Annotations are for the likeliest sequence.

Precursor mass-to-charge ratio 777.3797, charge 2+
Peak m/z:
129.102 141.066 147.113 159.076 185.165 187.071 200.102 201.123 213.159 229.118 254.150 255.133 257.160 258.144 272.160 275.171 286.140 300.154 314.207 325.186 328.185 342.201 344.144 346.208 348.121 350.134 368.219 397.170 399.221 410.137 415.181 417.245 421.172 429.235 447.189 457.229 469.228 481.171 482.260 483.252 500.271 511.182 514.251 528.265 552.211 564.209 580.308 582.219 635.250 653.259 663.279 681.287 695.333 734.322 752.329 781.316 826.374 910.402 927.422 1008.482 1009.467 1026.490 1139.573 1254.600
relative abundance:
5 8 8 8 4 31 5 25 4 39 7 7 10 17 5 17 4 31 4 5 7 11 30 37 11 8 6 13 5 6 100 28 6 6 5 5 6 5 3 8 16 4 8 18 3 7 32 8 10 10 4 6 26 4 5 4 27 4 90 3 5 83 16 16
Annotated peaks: 415.181 b4, 927.422 y8, 1026.490 y9, 229.118 int(DL), 346.208 y3, 580.308 y5, 300.154 b3, 187.071 b2, 344.144 int(DLD), 417.245 y4, 826.374 y7, 695.333 y6, 201.123 int(VT), 528.265 b5, 275.171 y2, 258.144 y2-17, 1139.573 y10, 500.271 a5, 1254.600 y11, 397.170 b4-18, 348.121 int(TMD), 342.201 int(LDI), 257.160 y2-18, 159.076 a2, 147.113 y1, 350.134 int(DYA), 328.185 int(DIV), 429.235 int(DIVT), 421.172 int(DYAA), 410.137 int(MDY), 272.160 a3, 200.102 int(AQ), 447.189 int(VTMD), 129.102 y1-18, 457.229 int(DLDI), 481.171 int(MDYA), 1009.467 y9-17, 910.402 y8-17, 314.207 int(IVT), 185.165 int(IV-28), 511.182 int(TMDY), 213.159 int(IV), 1008.482 y9-18
Peptide call: ADLDIVTMDYAAQK
Estimated confidence: very high
Modified residues: none; Elemental formula: C67H108N16O24S; Precursor error: +0.3 ppm; Matched intensity: 87%; Cleavages seen: 12 of 13; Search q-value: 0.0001; Residues the ladder does not order: A1-D2

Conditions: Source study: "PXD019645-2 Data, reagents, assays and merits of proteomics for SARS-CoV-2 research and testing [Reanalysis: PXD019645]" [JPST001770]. The peptides result from digestion with trypsin. Spectra from Orbitrap Fusion Lumos.